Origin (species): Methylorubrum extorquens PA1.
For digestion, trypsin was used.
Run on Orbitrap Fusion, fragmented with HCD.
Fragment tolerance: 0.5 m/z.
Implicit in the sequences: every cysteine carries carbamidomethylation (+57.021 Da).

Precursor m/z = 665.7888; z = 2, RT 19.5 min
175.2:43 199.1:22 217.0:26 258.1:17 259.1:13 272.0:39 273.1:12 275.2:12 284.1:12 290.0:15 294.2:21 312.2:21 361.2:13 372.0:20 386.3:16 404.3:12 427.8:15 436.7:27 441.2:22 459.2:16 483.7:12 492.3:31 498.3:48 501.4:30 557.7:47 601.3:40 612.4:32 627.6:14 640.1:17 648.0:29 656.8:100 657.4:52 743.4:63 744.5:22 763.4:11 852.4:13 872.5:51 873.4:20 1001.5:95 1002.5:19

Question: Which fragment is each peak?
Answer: 175.2 (y1 +R); 361.2 (y3 +AD); 498.3 (y4 +H); 612.4 (y5 +N); 743.4 (y6 +M); 872.5 (y7 +E); 436.7 (y7++); 1001.5 (y8 +E); 501.4 (y8++); 557.7 (y9++ +I); 601.3 (y10++ +S); 459.2 (b4); 199.1 (b2-H2O); 312.2 (b3-H2O); 441.2 (b4-H2O); 656.8 (precursor-H2O++); 744.5 (y6 isotope); 873.4 (y7 isotope); 1002.5 (y8 isotope)

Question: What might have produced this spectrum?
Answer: ESIEEMNHADR
Confidence: high, 99%

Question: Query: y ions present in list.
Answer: y1, y3, y4, y5, y6, y7, y8, y9 and y10.

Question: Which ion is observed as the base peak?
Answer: The ion precursor-H2O++ accounts for m/z 656.8: the whole peptide after loss of water.

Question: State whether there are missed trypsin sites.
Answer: No, none.